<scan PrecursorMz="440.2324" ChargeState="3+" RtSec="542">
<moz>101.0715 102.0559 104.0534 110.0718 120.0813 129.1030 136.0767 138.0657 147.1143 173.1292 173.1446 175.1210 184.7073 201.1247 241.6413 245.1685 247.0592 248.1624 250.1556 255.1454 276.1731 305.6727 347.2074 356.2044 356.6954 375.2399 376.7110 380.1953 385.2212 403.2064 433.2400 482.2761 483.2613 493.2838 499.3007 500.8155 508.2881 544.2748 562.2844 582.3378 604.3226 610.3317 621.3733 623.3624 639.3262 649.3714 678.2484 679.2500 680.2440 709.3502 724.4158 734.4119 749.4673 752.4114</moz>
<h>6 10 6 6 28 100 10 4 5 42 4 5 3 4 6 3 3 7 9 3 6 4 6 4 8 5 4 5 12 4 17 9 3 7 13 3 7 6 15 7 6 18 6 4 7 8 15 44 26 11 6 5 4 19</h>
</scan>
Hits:
1) VREPQFEGQTK (near certain, 99%)
Modifications: none; Molecular formula: C57H91N17O19; Mass error: +5.8 ppm; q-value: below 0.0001; Precursor neutral mass: 1317.675 Da; Order not shown by the fragments: V1-E3, G8-Q9
Fragment assignments:
101.0715	imm(Q)
102.0559	imm(E)
120.0813	imm(F)
129.1030	y1-H2O
147.1143	y1
241.6413	b4 2+
248.1624	y2
305.6727	b5 2+
385.2212	b3
433.2400	y4
482.2761	b4
544.2748	y5-H2O
562.2844	y5
582.3378	a5
610.3317	b5
709.3502	y6

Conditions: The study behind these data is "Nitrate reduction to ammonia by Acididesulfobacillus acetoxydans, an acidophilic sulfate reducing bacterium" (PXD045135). Sample: Acididesulfobacillus acetoxydans. Sample conditions: strain: DSM 29876; material: cells; medium: anoxic basal medium with glycerol and yeast extract; time: mid-exponential phase; treatment: sulfate as electron acceptor (20 mM sulfate). The protease used was trypsin. The spectra come from Orbitrap Exploris 480, and fragmentation was by HCD.